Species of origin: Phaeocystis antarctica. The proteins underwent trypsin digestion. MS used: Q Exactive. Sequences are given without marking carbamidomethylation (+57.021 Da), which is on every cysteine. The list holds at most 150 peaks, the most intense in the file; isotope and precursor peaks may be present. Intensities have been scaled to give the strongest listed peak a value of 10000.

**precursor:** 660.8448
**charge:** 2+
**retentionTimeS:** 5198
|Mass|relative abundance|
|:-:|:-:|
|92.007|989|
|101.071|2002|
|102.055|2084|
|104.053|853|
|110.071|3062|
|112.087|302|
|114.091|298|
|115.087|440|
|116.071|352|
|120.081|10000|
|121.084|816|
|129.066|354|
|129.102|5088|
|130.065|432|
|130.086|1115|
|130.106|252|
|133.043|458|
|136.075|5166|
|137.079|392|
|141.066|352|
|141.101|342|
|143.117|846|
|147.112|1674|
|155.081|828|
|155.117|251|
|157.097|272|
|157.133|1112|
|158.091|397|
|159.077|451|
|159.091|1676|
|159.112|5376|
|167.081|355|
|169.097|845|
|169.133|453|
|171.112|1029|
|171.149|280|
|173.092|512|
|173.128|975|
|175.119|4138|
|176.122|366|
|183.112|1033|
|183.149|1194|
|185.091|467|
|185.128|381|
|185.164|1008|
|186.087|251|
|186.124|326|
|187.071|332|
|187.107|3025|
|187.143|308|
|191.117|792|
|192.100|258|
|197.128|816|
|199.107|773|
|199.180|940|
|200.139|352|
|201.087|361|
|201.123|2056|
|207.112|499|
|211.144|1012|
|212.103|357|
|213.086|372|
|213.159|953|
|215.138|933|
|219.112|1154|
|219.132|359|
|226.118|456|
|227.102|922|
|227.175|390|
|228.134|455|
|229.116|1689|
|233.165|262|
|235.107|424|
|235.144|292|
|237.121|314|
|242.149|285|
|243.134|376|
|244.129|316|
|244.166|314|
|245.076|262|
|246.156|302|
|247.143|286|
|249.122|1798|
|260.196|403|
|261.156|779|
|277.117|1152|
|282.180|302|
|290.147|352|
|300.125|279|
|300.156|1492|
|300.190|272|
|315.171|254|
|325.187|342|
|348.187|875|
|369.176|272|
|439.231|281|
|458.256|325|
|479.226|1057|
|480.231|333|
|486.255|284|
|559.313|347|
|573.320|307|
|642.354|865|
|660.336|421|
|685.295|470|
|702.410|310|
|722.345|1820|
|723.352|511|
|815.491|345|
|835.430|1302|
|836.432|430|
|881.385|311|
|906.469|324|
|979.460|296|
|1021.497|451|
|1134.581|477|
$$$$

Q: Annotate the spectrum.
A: 104.053: immonium M, 129.102: y(1)-H2O, 130.086: y(1)-NH3, 130.106: y(1)-H2O+i, 147.112: y(1), 159.112: a(2), 169.097: b(2)-H2O, 187.107: b(2), 242.149: internal ALG, 244.129: y(2)-NH3, 261.156: y(2), 282.180: b(3)-H2O, 300.156: internal LDA, 300.190: b(3), 348.187: y(3), 479.226: y(4), 480.231: y(4)+i, 486.255: b(5), 722.345: y(7), 723.352: y(7)+i, 835.430: y(8), 836.432: y(8)+i, 906.469: y(9), 1021.497: y(10), 1134.581: y(11)

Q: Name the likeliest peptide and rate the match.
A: SVLDALGSVMSNK
Estimated confidence: firm, 99%

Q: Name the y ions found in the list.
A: y1, y2, y3, y4, y7, y8, y9, y10 and y11.

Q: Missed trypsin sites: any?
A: Zero missed sites.

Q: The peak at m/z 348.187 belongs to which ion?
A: The ion y(3) gives the peak at m/z 348.187; it corresponds to the last 3 residues (SNK), charge 1+.